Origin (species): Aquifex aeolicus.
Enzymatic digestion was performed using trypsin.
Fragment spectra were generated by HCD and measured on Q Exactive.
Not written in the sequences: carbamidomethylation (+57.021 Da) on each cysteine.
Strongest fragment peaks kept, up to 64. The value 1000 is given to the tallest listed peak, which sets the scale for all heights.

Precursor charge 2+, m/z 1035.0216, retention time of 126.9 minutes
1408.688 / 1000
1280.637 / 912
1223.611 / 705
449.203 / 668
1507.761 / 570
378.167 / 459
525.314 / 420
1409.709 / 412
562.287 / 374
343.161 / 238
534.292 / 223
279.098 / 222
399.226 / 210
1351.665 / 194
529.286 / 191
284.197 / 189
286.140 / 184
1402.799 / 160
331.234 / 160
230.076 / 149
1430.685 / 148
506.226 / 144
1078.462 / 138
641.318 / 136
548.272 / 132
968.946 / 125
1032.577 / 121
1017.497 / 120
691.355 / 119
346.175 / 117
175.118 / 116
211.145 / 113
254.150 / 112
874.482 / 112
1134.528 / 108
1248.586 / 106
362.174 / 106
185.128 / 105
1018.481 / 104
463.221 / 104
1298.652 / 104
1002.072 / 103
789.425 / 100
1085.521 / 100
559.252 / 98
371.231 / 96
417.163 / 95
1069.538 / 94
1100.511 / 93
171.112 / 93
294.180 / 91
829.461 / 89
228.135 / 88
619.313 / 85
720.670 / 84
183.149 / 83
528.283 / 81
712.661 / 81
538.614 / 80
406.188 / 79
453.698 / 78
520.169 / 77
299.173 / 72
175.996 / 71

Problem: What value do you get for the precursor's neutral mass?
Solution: That works out to 2068.029 Da: (m/z − 1.00728) × 2.

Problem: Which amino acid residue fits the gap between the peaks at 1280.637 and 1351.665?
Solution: Gap 71.028: alanine (A), residue mass 71.037.

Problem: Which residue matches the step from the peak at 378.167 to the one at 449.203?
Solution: With a residue mass of 71.037, alanine (A) matches the gap of 71.036.

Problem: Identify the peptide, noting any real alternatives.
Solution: YDVAIVGAGPGGSTCAYVLAK
Posterior probability: 99%
Could also be: none close

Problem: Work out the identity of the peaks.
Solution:
y15 1408.688
y13 1280.637
y12 1223.611
b4 449.203
y16 1507.761
b3 378.167
b5 562.287
a5 534.292
b2 279.098
int. DVAI 399.226
y14 1351.665
int. VAI 284.197
int. DVA 286.140
y3 331.234
int. AI 185.128
y10 1069.538
int. VA 171.112
int. VGA 228.135

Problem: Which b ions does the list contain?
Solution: b2, b3, b4 and b5.

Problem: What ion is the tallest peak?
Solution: At m/z 1408.688: y15, corresponding to the last 15 residues (GAGPGGSTCAYVLAK), charge 1+.